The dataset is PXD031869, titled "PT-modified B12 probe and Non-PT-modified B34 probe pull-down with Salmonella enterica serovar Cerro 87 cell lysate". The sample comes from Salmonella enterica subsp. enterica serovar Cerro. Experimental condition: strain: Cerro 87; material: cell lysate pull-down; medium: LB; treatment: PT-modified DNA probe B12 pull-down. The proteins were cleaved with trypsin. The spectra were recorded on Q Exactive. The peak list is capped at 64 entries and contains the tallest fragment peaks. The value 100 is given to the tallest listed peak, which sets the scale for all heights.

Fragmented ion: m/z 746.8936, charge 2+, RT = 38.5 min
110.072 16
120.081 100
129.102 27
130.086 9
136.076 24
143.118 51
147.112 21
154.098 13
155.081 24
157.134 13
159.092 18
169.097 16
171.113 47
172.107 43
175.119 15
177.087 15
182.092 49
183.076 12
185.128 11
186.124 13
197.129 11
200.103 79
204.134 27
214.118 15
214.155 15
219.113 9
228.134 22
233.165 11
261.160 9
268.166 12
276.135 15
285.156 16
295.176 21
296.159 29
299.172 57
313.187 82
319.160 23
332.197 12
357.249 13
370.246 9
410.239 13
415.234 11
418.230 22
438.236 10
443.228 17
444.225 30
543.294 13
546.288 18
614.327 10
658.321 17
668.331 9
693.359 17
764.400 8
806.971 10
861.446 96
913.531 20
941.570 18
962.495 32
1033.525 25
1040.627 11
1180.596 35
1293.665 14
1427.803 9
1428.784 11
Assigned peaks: 120.081 (imm. F), 861.446 (y8+), 313.187 (b3+), 200.103 (b2+), 182.092 (b2-H2O+), 172.107 (a2+), 1180.596 (y11+), 962.495 (y9+), 444.225 (internal PAFQ), 296.159 (b3-NH3+), 204.134 (y2+), 129.102 (y1-H2O+), 1033.525 (y10+), 319.160 (y3+), 418.230 (y4+), 228.134 (internal QV), 147.112 (y1+), 295.176 (b3-H2O+), 546.288 (y5+), 658.321 (internal PAFQVD), 443.228 (b4-NH3+), 693.359 (y6+), 169.097 (internal PA), 276.135 (internal FQ), 186.124 (y2-H2O+), 157.134 (internal AI-CO), 543.294 (internal PAFQV), 183.076 (b2-NH3+), 332.197 (internal AIF), 185.128 (internal AI), 233.165 (internal IF-CO), 614.327 (b6-H2O+), 261.160 (internal IF), 219.113 (internal FA), 130.086 (y1-NH3+), 764.400 (y7+)
Assignment: QAIFATPAFQVDGK
Certainty: 99%
PTMs: none | Mass error: +0.3 ppm | Cleavages seen: 12 of 13 | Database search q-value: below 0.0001 | Precursor neutral mass: 1491.773 Da | Residues the ladder does not order: Q1-A2